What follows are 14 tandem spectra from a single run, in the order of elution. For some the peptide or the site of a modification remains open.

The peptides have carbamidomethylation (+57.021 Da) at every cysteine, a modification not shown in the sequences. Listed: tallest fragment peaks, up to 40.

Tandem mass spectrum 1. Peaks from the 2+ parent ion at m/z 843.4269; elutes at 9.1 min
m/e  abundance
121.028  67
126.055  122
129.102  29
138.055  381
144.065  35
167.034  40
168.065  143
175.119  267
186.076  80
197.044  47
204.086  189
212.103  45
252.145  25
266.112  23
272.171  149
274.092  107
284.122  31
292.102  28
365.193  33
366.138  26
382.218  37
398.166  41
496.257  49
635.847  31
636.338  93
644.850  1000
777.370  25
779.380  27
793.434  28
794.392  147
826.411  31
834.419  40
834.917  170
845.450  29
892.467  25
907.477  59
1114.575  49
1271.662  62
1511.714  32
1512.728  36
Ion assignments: 175.119 [y1], 496.257 [y4], 794.392 [y7], 907.477 [y8], 644.850 [y11++], 212.103 [b2], 398.166 [b4], 779.380 [b7], 892.467 [b8], 1511.714 [b14], 777.370 [y7-NH3], 1271.662 [y11-NH3], 635.847 [y11-H2O++], 636.338 [y11-NH3++], 266.112 [b3-NH3], 834.419 [precursor-H2O++], 834.917 [precursor-NH3++], 284.122 [internal-PAD], 382.218 [internal-PQR], 1512.728 [b14 isotope]
Peptide matches:
#1 NPADPQRIPSNPSHR, fairly confident
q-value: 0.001
Protein: EGF-containing fibulin-like extracellular matrix protein 1 (EFEMP1, Q12805)
Organism: Homo sapiens
Observed mass: 1684.839 Da
Stretches of unproven order: N1-P2, A3-D4, P5-R7, P9-N11, P12-H14

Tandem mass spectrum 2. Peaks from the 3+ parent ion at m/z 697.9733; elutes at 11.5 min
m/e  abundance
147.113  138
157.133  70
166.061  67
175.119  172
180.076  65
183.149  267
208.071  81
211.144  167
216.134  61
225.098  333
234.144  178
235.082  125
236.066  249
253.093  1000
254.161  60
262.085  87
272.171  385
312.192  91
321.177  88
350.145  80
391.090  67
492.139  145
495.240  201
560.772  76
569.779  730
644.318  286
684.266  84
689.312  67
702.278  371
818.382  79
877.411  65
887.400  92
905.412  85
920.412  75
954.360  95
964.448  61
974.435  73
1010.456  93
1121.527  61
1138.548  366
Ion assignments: 147.113 [y1], 234.144 [y2], 321.177 [y3], 495.240 [y5], 1138.548 [y10], 569.779 [y10++], 920.412 [y16++], 253.093 [b2], 350.145 [b3], 954.360 [b8], 216.134 [y2-H2O], 1121.527 [y10-NH3], 560.772 [y10-H2O++], 235.082 [b2-H2O], 225.098 [a2], 183.149 [internal-PL-CO], 211.144 [internal-PL], 254.161 [internal-PR], 262.085 [internal-TC], 312.192 [internal-PLT], 391.090 [internal-CDD], 492.139 [internal-TCDD], 644.318 [internal-PRFQD], 702.278 [internal-PLTCDD]
Peptide matches:
#1 DHPLTCDDPRFQDSSSSK, fairly confident
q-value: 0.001
Observed mass: 2090.898 Da
Stretches of unproven order: D1-H2, L4-D8, P9-D13

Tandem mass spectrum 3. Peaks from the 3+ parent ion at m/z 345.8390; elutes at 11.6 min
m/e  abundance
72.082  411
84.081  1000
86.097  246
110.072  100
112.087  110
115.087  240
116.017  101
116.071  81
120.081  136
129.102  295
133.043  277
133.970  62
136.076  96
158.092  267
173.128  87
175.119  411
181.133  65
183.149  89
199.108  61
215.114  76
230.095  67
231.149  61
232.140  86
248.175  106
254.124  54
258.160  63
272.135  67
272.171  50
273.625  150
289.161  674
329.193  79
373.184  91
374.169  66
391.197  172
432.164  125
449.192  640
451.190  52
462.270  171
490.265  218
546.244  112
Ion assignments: 175.119 [y1], 232.140 [y2], 289.161 [y3], 449.192 [y4], 546.244 [y5], 273.625 [y5++], 391.197 [b3], 490.265 [b4], 158.092 [y1-NH3], 215.114 [y2-NH3], 272.135 [y3-NH3], 432.164 [y4-NH3], 258.160 [b2-H2O], 373.184 [b3-H2O], 374.169 [b3-NH3], 248.175 [a2], 462.270 [a4], 72.082 [V immonium], 84.081 [K-NH3 immonium], 112.087 [R-NH3 immonium], 120.081 [F immonium], 133.043 [C(cam) immonium]
Peptide matches:
#1 KFDVPCGGR, confident
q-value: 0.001
Protein: Collagen alpha-2(IV) chain (COL4A2, P08572)
Organism: Homo sapiens
Observed mass: 1034.495 Da
Stretches of unproven order: K1-D3

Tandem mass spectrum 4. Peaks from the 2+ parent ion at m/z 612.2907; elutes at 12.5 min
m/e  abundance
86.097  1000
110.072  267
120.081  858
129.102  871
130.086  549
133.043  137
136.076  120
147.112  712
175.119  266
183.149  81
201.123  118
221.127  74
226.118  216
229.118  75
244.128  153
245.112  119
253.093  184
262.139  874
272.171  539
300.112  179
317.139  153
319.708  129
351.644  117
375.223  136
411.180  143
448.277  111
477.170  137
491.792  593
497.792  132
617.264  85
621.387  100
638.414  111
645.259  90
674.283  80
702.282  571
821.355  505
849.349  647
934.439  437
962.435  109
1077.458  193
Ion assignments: 147.112 [y1], 262.139 [y2], 375.223 [y3], 317.139 [b2], 477.170 [b3], 645.259 [b5], 702.282 [b6], 351.644 [b6++], 849.349 [b7], 962.435 [b8], 1077.458 [b9], 129.102 [y1-H2O], 130.086 [y1-NH3], 244.128 [y2-H2O], 245.112 [y2-NH3], 300.112 [b2-NH3], 133.043 [a1], 617.264 [a5], 674.283 [a6], 821.355 [a7], 934.439 [a8], 201.123 [internal-ID-CO], 226.118 [internal-PAG], 229.118 [internal-ID], 86.097 [L/I immonium], 120.081 [F immonium]
Peptide matches:
#1 CRCPAGFIDK, confident
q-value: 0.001
Protein: Protein delta homolog 1 (DLK1, P80370)
Organism: Homo sapiens
Observed mass: 1222.567 Da
Stretches of unproven order: C1-R2, P4-A5

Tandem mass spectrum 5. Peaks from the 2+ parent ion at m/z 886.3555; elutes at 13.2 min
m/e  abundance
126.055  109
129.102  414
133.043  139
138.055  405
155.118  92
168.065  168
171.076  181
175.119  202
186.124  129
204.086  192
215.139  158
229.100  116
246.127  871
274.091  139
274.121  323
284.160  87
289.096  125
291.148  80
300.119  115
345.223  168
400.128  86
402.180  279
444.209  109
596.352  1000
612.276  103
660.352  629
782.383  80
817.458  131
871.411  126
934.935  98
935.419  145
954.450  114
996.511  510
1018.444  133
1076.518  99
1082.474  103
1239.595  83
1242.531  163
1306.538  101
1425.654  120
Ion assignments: 175.119 [y1], 345.223 [y3], 660.352 [y6], 274.121 [b2], 402.180 [b3], 596.352 [y6-CH4SO], 871.411 [y8-CH4SO], 1018.444 [y9-CH4SO], 1306.538 [y11-CH4SO], 133.043 [a1], 246.127 [a2]
Peptide matches:
#1 CLQCQM[+15.9949]CDPAM[+15.9949]GLR, fairly confident
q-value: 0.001
Protein: Tumor necrosis factor receptor superfamily member 14 (TNFRSF14, Q92956)
Organism: Homo sapiens
Observed mass: 1770.696 Da
Stretches of unproven order: C1-L2, C4-D8, P9-M11, G12-L13

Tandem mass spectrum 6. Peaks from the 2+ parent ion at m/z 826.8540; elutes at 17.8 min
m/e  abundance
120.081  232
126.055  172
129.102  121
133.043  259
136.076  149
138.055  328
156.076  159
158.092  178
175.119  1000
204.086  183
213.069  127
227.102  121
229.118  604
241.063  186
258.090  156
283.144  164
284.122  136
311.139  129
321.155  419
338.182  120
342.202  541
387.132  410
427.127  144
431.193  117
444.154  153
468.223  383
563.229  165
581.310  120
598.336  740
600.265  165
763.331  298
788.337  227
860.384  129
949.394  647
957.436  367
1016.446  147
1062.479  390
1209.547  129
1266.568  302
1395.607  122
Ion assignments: 175.119 [y1], 600.265 [y4], 763.331 [y5], 949.394 [y7], 1062.479 [y8], 1209.547 [y9], 1266.568 [y10], 1395.607 [y11], 258.090 [b2], 387.132 [b3], 444.154 [b4], 158.092 [y1-NH3], 133.043 [a1], 227.102 [internal-PE], 284.122 [internal-PEG], 431.193 [internal-PEGF], 120.081 [F immonium], 136.076 [Y immonium]
Peptide matches:
#1 CPEGFLGEYCQHR, confident
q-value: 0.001
Observed mass: 1651.693 Da
Stretches of unproven order: C1-P2, G7-E8, C10-H12

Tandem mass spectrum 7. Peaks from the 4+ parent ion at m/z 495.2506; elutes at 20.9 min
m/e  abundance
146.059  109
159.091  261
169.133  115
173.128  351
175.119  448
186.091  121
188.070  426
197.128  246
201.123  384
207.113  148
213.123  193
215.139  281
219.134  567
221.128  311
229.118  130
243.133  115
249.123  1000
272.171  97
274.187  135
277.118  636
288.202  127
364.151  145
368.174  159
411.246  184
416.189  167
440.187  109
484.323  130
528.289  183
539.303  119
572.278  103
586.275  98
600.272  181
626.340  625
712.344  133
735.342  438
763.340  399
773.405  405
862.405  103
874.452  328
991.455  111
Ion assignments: 175.119 [y1], 274.187 [y2], 411.246 [y3], 539.303 [y4], 626.340 [y5], 773.405 [y6], 874.452 [y7], 416.189 [b4], 600.272 [b6], 763.340 [b7], 862.405 [b8], 991.455 [b9], 572.278 [a6], 735.342 [a7]
Peptide matches:
#1 SGDRPSYVELTFSQHVR, confident
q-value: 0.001
Protein: Placenta growth factor (PGF, P49763)
Organism: Homo sapiens
Observed mass: 1976.973 Da
Stretches of unproven order: S1-R4, P5-S6

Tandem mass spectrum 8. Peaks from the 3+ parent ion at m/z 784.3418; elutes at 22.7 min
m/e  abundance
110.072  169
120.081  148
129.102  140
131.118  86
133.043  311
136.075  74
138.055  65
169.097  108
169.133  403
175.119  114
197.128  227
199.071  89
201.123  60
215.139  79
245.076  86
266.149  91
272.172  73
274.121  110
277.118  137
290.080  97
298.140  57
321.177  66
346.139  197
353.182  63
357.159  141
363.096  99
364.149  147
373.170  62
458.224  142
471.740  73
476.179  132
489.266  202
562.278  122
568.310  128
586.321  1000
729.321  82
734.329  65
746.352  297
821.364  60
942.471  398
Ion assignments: 321.177 [y3], 489.266 [y5], 586.321 [y6], 746.352 [y7], 942.471 [y9], 471.740 [y9++], 274.121 [b2], 476.179 [b4], 129.102 [y1-H2O], 568.310 [y6-H2O], 729.321 [y7-NH3], 169.097 [internal-PA], 169.133 [internal-VP-CO], 197.128 [internal-VP], 245.076 [internal-DE], 266.149 [internal-PPA], 290.080 [internal-EC], 353.182 [internal-PPAS], 357.159 [internal-PVC], 363.096 [internal-CSD], 133.043 [C(cam) immonium]
Peptide matches:
#1 LCSDIDECEMGVPVCPPASSK, fairly confident
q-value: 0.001
Protein: Pro-epidermal growth factor (EGF, P01133)
Organism: Homo sapiens
Observed mass: 2350.004 Da
Stretches of unproven order: L1-C2, S3-D4, I5-V12, P13-V14, P17-A18, S19-K21

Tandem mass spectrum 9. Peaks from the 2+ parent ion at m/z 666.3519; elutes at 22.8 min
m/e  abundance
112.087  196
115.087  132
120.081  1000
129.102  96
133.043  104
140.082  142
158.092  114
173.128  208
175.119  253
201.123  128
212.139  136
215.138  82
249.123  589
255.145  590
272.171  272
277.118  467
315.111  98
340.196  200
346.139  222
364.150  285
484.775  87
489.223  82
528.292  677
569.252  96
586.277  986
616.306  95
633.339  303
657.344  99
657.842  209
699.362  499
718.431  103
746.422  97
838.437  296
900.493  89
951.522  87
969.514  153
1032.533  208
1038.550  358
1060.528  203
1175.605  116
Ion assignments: 175.119 [y1], 272.171 [y2], 489.223 [y4], 586.277 [y5], 699.362 [y6], 484.775 [y8++], 528.292 [y9++], 277.118 [b2], 364.150 [b3], 633.339 [b5], 746.422 [b6], 900.493 [b8], 1060.528 [b9], 158.092 [y1-NH3], 255.145 [y2-NH3], 569.252 [y5-NH3], 838.437 [y7-NH3], 951.522 [y8-NH3], 1038.550 [y9-NH3], 346.139 [b3-H2O], 616.306 [b5-NH3], 249.123 [a2], 1032.533 [a9], 657.344 [precursor-H2O++], 657.842 [precursor-NH3++], 173.128 [internal-SI-CO], 201.123 [internal-SI], 315.111 [internal-PGC], 112.087 [R-NH3 immonium], 120.081 [F immonium], 133.043 [C(cam) immonium]
Peptide matches:
#1 FESIRLPGCPR, confident
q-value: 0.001
Observed mass: 1330.689 Da
Stretches of unproven order: F1-E2, I4-R5

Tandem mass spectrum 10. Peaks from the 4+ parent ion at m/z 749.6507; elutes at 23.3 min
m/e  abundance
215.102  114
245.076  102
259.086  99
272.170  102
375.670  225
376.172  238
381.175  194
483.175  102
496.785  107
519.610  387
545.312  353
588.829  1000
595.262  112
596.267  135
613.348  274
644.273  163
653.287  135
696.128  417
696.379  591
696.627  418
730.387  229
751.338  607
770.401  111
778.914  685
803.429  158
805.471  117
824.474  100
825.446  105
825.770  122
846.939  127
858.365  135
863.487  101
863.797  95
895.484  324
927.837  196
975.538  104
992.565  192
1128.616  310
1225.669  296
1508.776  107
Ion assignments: 272.170 [y2], 824.474 [y7], 992.565 [y9], 496.785 [y9++], 545.312 [y10++], 588.829 [y11++], 730.387 [y14++], 778.914 [y15++], 519.610 [y15+++], 895.484 [y26+++], 927.837 [y27+++], 696.128 [y27++++], 215.102 [b2], 975.538 [y9-NH3], 770.401 [y15-NH3++], 381.175 [internal-PPAD], 696.379 [y27++++ isotope], 696.627 [y27++++ 2nd isotope]
Peptide matches:
#1 DVPPLQAARPAPPEPPADSPPAGPLERPR, fairly confident
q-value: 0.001
Protein: Putative transmembrane protein INAFM2 (INAFM2, P0DMQ5)
Organism: Homo sapiens
Observed mass: 2994.574 Da
Stretches of unproven order: D1-V2, P4-E14, P16-D18, P21-A22, G23-R27, P28-R29

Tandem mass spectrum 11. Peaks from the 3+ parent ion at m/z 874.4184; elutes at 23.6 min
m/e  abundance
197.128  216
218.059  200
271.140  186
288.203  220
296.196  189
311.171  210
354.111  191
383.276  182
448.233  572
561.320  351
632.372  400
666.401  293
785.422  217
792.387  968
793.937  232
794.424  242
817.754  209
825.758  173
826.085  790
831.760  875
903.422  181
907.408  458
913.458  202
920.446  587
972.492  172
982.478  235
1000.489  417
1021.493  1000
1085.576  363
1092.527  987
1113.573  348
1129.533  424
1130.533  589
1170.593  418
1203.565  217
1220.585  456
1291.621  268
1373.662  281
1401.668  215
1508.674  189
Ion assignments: 288.203 [y2], 448.233 [y3], 561.320 [y4], 792.387 [y6], 920.446 [y7], 1021.493 [y8], 1092.527 [y9], 1220.585 [y10], 1291.621 [y11], 1508.674 [y13], 383.276 [b3], 666.401 [b6], 913.458 [b8], 1000.489 [b9], 1113.573 [b10], 1170.593 [b11], 1401.668 [b13], 903.422 [y7-NH3], 1203.565 [y10-NH3], 982.478 [b9-H2O], 972.492 [a9], 1085.576 [a10], 1373.662 [a13], 218.059 [internal-GC], 271.140 [internal-AQA]
Peptide matches:
#1 LLRGPESCSLGCAQATQCALCLR, confident
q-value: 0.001
Protein: Multiple epidermal growth factor-like domains protein 8 (MEGF8, Q7Z7M0)
Organism: Homo sapiens
Observed mass: 2620.233 Da
Stretches of unproven order: L1-R3, G4-E6, S7-C8, C18-A19, L22-R23

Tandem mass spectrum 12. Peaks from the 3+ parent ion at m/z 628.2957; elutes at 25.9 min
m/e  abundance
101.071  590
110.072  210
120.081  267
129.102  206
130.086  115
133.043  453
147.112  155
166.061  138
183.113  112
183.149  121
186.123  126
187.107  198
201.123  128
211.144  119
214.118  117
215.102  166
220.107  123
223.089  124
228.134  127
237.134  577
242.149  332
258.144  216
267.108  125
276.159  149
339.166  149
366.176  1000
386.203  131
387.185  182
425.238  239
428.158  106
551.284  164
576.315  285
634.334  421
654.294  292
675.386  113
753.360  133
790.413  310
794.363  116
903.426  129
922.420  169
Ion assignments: 634.334 [y5], 794.363 [y6], 922.420 [y8], 339.166 [b3-H2O], 201.123 [a2], 101.071 [Q immonium], 120.081 [F immonium], 133.043 [C(cam) immonium]
Peptide matches:
#1 EVQVTMCIGACPSQFR, tentative
Observed mass: 1881.865 Da

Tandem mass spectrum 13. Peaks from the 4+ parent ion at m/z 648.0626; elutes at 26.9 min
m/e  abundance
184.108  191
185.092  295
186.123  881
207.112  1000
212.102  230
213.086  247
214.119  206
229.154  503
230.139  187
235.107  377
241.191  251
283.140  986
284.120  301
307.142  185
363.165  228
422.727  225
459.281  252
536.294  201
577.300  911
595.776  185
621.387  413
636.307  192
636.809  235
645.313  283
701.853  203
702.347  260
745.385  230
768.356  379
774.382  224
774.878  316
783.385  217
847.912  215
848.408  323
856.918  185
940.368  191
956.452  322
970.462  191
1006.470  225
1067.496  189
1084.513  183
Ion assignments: 459.281 [y3], 230.139 [y3++], 422.727 [y6++], 595.776 [y9++], 645.313 [y10++], 701.853 [y11++], 783.385 [y12++], 856.918 [y13++], 235.107 [b2], 363.165 [b3], 636.307 [y10-H2O++], 636.809 [y10-NH3++], 774.382 [y12-H2O++], 774.878 [y12-NH3++], 847.912 [y13-H2O++], 848.408 [y13-NH3++], 970.462 [y15-H2O++], 1006.470 [y16-NH3++], 207.112 [a2], 283.140 [internal-PAN]
Peptide matches:
#1 YAQTPANMFYIVACDNRDQRR, fairly confident
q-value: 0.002
Protein: Non-secretory ribonuclease (RNASE2, P10153)
Organism: Homo sapiens
Observed mass: 2588.221 Da
Stretches of unproven order: Y1-A2, T4-M8, A13-D15, N16-D18, Q19-R21

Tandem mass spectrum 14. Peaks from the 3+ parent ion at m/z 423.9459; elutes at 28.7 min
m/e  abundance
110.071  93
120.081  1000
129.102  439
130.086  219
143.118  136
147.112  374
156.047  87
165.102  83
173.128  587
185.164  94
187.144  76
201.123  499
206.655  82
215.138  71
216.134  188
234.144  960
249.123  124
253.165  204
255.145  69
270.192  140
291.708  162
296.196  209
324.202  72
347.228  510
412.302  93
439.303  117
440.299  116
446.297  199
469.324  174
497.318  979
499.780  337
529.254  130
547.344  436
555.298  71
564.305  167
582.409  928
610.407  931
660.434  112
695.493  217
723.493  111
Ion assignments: 147.112 [y1], 234.144 [y2], 347.228 [y3], 446.297 [y4], 547.344 [y5], 660.434 [y6], 270.192 [b2], 440.299 [b4], 497.318 [b5], 610.407 [b6], 723.493 [b7], 129.102 [y1-H2O], 130.086 [y1-NH3], 216.134 [y2-H2O], 215.138 [y4-NH3++], 253.165 [b2-NH3], 324.202 [b3-NH3], 412.302 [a4], 469.324 [a5], 582.409 [a6], 695.493 [a7], 173.128 [internal-TV-CO], 201.123 [internal-TV]
Peptide matches:
#1 IRAVGLLTVISK, confident
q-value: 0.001
Protein: Prostate stem cell antigen (PSCA, O43653)
Organism: Homo sapiens
Observed mass: 1268.816 Da
Stretches of unproven order: I1-R2, A3-V4

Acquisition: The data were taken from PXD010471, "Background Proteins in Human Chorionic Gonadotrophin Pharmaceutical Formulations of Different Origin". The sample originates from Homo sapiens. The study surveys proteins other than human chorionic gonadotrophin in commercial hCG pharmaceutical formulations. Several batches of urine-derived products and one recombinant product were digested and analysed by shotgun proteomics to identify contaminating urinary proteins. Protease: trypsin. Measured on Q Exactive (HCD).